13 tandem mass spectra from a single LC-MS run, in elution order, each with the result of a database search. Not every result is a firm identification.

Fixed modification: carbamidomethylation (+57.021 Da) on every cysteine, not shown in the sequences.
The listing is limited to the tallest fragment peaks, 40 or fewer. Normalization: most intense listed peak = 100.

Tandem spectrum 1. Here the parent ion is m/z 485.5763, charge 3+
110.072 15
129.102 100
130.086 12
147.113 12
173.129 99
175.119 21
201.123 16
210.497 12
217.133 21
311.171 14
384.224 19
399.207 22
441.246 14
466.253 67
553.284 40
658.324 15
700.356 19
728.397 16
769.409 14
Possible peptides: {"NKNETAPFSPGHR": "good, 90%"}
Theoretical neutral mass: 1453.7062 Da
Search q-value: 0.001
Protein's organism: Caenorhabditis elegans
Order not fixed by the main ion series: N1-A6, P10-H12
What each peak is: {"imm. H": 110.072, "y1": 175.119, "y7^2": 399.207, "y4": 466.253, "y5": 553.284, "y6": 700.356}

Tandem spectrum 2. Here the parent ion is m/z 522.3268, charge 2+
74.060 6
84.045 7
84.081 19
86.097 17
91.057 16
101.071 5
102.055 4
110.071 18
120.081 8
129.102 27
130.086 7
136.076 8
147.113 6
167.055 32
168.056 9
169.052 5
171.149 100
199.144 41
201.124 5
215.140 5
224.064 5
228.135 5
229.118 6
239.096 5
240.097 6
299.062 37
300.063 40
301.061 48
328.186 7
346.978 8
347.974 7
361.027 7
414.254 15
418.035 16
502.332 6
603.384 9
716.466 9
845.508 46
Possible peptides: {"VVEITVQKK": "firm, 99%"}
Theoretical neutral mass: 1042.6386 Da
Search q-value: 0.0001
Protein's organism: Caenorhabditis elegans
Order not fixed by the main ion series: V6-K8
What each peak is: {"imm. T": 74.060, "imm. E-H2O": 84.045, "imm. K-NH3": 84.081, "imm. L/I": 86.097, "imm. Q": 101.071, "imm. E": 102.055, "y1-H2O": 129.102, "y1-NH3": 130.086, "y1": 147.113, "a2": 171.149, "b2": 199.144, "internal TV": 201.124, "internal IT": 215.140, "internal VQ": 228.135, "internal VE": 229.118, "b3": 328.186, "y7-H2O^2": 414.254, "y4": 502.332, "y5": 603.384, "y6": 716.466, "y7": 845.508}

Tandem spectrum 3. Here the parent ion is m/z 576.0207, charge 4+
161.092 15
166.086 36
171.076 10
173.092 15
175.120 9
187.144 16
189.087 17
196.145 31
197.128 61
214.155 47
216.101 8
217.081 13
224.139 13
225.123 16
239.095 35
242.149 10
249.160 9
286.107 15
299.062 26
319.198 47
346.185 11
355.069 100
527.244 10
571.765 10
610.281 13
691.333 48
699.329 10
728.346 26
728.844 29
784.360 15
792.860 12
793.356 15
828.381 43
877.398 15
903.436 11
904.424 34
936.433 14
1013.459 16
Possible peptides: {"QLTSDTAENAKENAHDAADTAK": "good, 90%"}
Theoretical neutral mass: 2300.0517 Da
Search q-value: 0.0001
Protein's organism: Caenorhabditis elegans
Order not fixed by the main ion series: Q1-L2, T3-S4, D5-A7, N9-K11, N13-A14, D16-D19, T20-K22
What each peak is: {"internal TS-CO": 161.092, "internal TS-H2O": 171.076, "internal TA": 173.092, "internal TS": 189.087, "a2": 214.155, "internal DT": 217.081, "b2-H2O": 224.139, "b2-NH3": 225.123, "b2": 242.149, "y3": 319.198, "b5-H2O": 527.244, "y11^2": 571.765, "y7": 691.333, "b7-H2O": 699.329, "y14^2": 728.346, "b14-NH3^2": 728.844, "y15-NH3^2": 784.360, "y15^2": 792.860, "y15^2+i": 793.356, "y8": 828.381, "y18^2": 936.433, "y10": 1013.459}

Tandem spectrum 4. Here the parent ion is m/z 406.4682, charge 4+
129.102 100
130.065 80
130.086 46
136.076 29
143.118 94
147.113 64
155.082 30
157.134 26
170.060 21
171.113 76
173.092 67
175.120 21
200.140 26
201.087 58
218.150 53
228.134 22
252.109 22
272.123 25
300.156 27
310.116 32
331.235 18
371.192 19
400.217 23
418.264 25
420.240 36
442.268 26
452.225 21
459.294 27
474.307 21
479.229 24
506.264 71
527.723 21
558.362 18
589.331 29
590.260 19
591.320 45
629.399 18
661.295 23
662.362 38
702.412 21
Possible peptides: {"VAEAAGLGDHIDKQAK": "firm, 99%"}
Theoretical neutral mass: 1621.8424 Da
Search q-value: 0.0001
Protein's organism: Caenorhabditis elegans
Order not fixed by the main ion series: V1-A2, G6-L7, G8-D9, K13-Q14
What each peak is: {"y1-H2O": 129.102, "y1-NH3": 130.086, "a2": 143.118, "y1": 147.113, "b2": 171.113, "internal AE-CO": 173.092, "y2-H2O": 200.140, "internal AE": 201.087, "y2": 218.150, "internal GLG": 228.134, "internal AEA": 272.123, "b3": 300.156, "internal GDH": 310.116, "b4": 371.192, "y7^2": 420.240, "b10-H2O^2": 452.225, "y4": 474.307, "y9^2": 506.264, "y5": 589.331, "y11^2": 591.320, "y13^2": 662.362, "y6": 702.412}
Further peaks fit a co-eluting peptide: KM[Oxidation]GEQAVQLAK/3 at m/z 406.89, with y3 331.235, y4 459.294, y5 558.362, b5 590.260, y6 629.399, b6 661.295

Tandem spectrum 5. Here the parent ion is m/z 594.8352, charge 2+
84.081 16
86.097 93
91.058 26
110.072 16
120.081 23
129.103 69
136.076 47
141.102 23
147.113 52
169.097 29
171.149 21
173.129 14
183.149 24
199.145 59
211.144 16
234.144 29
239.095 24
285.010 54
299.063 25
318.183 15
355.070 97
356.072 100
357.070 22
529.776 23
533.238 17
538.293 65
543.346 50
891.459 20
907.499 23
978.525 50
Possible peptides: {"LPANSYPVLSK": "firm, 99%"}
Theoretical neutral mass: 1187.6550 Da
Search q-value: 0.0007
Protein's organism: Caenorhabditis elegans
Order not fixed by the main ion series: A3-Y6, P7-L9
What each peak is: {"imm. K-NH3": 84.081, "imm. L/I": 86.097, "y1-H2O": 129.103, "imm. Y": 136.076, "internal PA-CO": 141.102, "y1": 147.113, "internal PA": 169.097, "a2": 183.149, "b2": 211.144, "y2": 234.144, "y10-NH3^2": 529.776, "internal PANSY": 533.238, "y10^2": 538.293, "y5": 543.346, "y9": 978.525}

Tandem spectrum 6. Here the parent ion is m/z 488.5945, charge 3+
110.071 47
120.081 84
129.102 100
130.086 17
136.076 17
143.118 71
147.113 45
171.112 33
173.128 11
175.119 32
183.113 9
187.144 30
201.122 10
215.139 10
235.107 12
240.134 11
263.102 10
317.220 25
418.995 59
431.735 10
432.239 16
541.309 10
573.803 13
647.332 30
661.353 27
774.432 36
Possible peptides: {"VAFDEKLTQDGLK": "firm, 99%"}
Theoretical neutral mass: 1462.7668 Da
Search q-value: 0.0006
Protein's organism: Caenorhabditis elegans
Order not fixed by the main ion series: V1-A2, D4-K6, T8-Q9, G11-L12
What each peak is: {"imm. F": 120.081, "y1-H2O": 129.102, "y1-NH3": 130.086, "a2": 143.118, "y1": 147.113, "b2": 171.112, "internal LT-CO": 187.144, "internal LT": 215.139, "internal FD-CO": 235.107, "internal FD": 263.102, "y3": 317.220, "y4": 432.239, "y10^2": 573.803, "y11^2": 647.332, "y6": 661.353, "y7": 774.432}

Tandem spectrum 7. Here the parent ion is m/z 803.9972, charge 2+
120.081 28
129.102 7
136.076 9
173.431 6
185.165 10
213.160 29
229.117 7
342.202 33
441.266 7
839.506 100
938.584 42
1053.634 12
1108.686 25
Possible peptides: {"LVELVILDRPVVNK": "tentative, 60%", "something unlisted": "tentative, 40%"}
What each peak is: {"y1-H2O": 129.102, "a2": 185.165, "b2": 213.160, "b3": 342.202, "y9": 1053.634}

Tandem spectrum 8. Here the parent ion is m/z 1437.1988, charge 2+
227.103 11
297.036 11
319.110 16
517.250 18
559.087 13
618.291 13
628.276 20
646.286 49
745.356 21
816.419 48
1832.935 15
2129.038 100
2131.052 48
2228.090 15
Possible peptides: {"TGCVVEVPAEDSGSDQVTLIGNAQDLAK": "tentative, 60%", "something unlisted": "tentative, 40%"}
What each peak is: {"b3": 319.110, "b5": 517.250, "a6": 618.291, "b6-H2O": 628.276, "b6": 646.286, "b7": 745.356, "y8": 816.419, "y21": 2129.038, "y22": 2228.090}

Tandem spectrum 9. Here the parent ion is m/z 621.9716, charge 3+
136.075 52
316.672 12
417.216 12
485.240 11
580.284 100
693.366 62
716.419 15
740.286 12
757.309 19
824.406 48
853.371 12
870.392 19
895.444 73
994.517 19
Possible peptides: {"AGPNSSDQIVAMLYQNR": "good, 90%"}
Theoretical neutral mass: 1862.8945 Da
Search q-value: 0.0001
Protein's organism: Caenorhabditis elegans
Order not fixed by the main ion series: A1-Q8, Q15-R17
What each peak is: {"imm. Y": 136.075, "y3": 417.216, "y4": 580.284, "y5": 693.366, "b8-NH3": 740.286, "b8": 757.309, "y6": 824.406, "b9-NH3": 853.371, "b9": 870.392, "y7": 895.444, "y8": 994.517}

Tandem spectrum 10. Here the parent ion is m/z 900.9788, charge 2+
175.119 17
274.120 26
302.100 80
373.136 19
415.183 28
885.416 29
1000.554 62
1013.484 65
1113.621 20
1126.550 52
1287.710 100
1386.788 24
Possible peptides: {"DGEIVSSLSGVVQQLNR": "good, 90%"}
Theoretical neutral mass: 1799.9377 Da
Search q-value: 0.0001
Protein's organism: Caenorhabditis elegans
Order not fixed by the main ion series: D1-E3, S9-N16
What each peak is: {"y1": 175.119, "b3": 302.100, "b4": 415.183, "y9": 1000.554, "y10": 1113.621, "y12": 1287.710, "y13": 1386.788}

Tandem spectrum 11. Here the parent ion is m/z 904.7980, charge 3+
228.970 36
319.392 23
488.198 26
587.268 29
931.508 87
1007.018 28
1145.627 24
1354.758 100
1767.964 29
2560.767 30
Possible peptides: {"VSDGDLINMEGNLPLNVGDEIKLEK": "tentative, 60%", "something unlisted": "tentative, 40%"}
What each peak is: {"b6": 587.268, "y8": 931.508, "y18^2": 1007.018, "y12": 1354.758, "y16": 1767.964}

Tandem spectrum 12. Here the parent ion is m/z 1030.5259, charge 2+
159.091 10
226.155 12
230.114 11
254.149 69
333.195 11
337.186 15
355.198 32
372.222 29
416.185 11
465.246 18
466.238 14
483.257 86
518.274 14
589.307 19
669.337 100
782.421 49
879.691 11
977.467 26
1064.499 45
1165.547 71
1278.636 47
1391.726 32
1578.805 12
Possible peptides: {"NPTPMKLSTMIQLEEAEK": "tentative, 60%", "something unlisted": "tentative, 40%"}
What each peak is: {"b6": 669.337, "b7": 782.421, "y11": 1278.636, "y12": 1391.726}

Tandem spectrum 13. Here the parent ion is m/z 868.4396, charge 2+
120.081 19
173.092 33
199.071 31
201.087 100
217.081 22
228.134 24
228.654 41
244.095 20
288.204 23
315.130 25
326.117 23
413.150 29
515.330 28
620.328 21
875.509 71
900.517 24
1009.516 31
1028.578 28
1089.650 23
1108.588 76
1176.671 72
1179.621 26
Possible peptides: {"AEINEAVEFIESVASK": "good, 90%"}
Theoretical neutral mass: 1734.8676 Da
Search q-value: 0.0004
Protein's organism: Caenorhabditis elegans
Order not fixed by the main ion series: A1-E2, I3-E5, E8-I10, E11-K16
What each peak is: {"imm. F": 120.081, "a2": 173.092, "b2": 201.087, "internal NEA": 315.130, "y6": 620.328, "y9": 1009.516, "y10": 1108.588, "y11": 1179.621}

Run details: The sample was prepared from Caenorhabditis elegans. Sample details: material: whole animals, neuronal proteins labelled by TurboID; genotype: pkc-1(nj3) loss of function; pan-neuronal TurboID; time: young adult; extract: streptavidin-enriched proteins, total peptides. The digest was prepared with trypsin. Instrument used: Q Exactive HF. Fragmentation used: HCD.